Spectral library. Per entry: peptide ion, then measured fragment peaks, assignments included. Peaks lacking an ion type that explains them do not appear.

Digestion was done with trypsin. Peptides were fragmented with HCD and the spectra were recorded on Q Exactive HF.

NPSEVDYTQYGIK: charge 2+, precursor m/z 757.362
101.071	23 (imm. Q)
129.102	76 (y1-H2O)
130.086	33 (y1-NH3)
136.076	79 (imm. Y)
147.113	69 (y1)
157.097	22 (PS-CO internal)
167.081	23 (PS-H2O internal)
184.108	37 (a2)
185.092	36 (PS internal)
195.076	58 (b2-NH3)
212.103	71 (b2)
217.082	31 (SE internal)
281.124	26 (b3-H2O)
282.108	35 (b3-NH3)
296.124	22 (PSE-H2O internal)
314.135	26 (PSE internal)
317.219	38 (y3)
410.167	29 (b4-H2O)
480.282	55 (y4)
608.343	21 (y5)
709.390	50 (y6)
872.453	55 (y7)
987.479	100 (y8)
1086.547	59 (y9)
1215.590	39 (y10)
1302.623	37 (y11)
Conf.: 0.99

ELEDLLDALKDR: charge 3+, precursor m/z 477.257
102.055	50 (a1)
175.119	46 (y1)
199.181	21 (LL-CO internal)
201.123	50 (DL-CO internal)
215.139	54 (a2)
225.124	20 (b2-H2O)
227.067	11 (ED-H2O internal)
227.175	13 (LL internal)
229.118	27 (DL internal)
245.077	36 (ED internal)
290.146	13 (y2)
300.154	8 (LDA internal)
301.685	13 (y5(2+))
342.201	8 (DLL internal)
358.161	14 (LED internal)
359.199	26 (y6(2+))
415.741	41 (y7(2+))
418.241	31 (y3)
472.283	18 (y8(2+))
529.796	11 (y9(2+))
531.324	25 (y4)
585.312	13 (y10-H2O(2+))
594.320	11 (y10(2+))
602.362	51 (y5)
717.389	100 (y6)
830.473	37 (y7)
Conf.: 0.99